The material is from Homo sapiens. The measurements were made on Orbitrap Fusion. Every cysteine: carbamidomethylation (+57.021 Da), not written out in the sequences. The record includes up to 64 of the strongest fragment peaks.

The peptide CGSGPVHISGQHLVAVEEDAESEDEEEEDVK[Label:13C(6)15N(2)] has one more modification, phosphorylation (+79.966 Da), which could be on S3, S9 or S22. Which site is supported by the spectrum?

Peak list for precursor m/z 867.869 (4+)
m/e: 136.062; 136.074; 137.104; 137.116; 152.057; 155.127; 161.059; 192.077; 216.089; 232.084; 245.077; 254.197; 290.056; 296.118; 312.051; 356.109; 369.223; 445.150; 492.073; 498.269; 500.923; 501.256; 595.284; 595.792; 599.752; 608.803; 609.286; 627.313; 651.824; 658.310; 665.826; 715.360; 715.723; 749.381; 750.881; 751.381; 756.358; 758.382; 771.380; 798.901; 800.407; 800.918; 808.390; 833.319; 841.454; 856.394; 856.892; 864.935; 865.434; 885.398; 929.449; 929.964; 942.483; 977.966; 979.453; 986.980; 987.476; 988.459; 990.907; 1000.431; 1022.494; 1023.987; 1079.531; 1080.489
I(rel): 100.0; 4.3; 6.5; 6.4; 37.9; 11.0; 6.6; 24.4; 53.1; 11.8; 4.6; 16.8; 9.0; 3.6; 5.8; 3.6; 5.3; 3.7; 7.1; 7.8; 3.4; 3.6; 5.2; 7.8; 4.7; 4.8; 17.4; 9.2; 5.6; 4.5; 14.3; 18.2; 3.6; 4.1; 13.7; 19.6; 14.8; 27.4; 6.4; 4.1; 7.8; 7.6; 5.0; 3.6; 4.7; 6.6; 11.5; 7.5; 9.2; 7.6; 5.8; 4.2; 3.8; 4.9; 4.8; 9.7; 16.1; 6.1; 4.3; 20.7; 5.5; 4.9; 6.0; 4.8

S22 fits b13^2 at 665.826, b14^2 at 715.360 and b15^2 at 750.881; the alternative, S9, fails to. When tested against b13^2 at 665.826, b14^2 at 715.360 and b15^2 at 750.881, the placement at S22 holds and the placement at S3 does not. Assigned site S22: CGSGPVHISGQHLVAVEEDAES[Phospho]EDEEEEDVK[Label:13C(6)15N(2)].

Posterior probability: 0.99
Interpreted peaks:
137.116	y1-H2O
155.127	y1
254.197	y2
369.223	y3
498.269	y4
500.923	b15^3
501.256	b15^3+i
599.752	y10-H3PO4^2
609.286	b12^2
627.313	y5
658.310	b19^3
665.826	b13^2
715.360	b14^2
750.881	b15^2
751.381	b15^2+i
756.358	y6
800.407	b16^2
800.918	b16^2+i
808.390	b8
864.935	b17^2
865.434	b17^2+i
885.398	y7
929.449	b18^2
929.964	b18^2+i
977.966	b19-H2O^2
986.980	b19^2
987.476	b19^2+i
1000.431	y8
1022.494	b20^2
1080.489	b11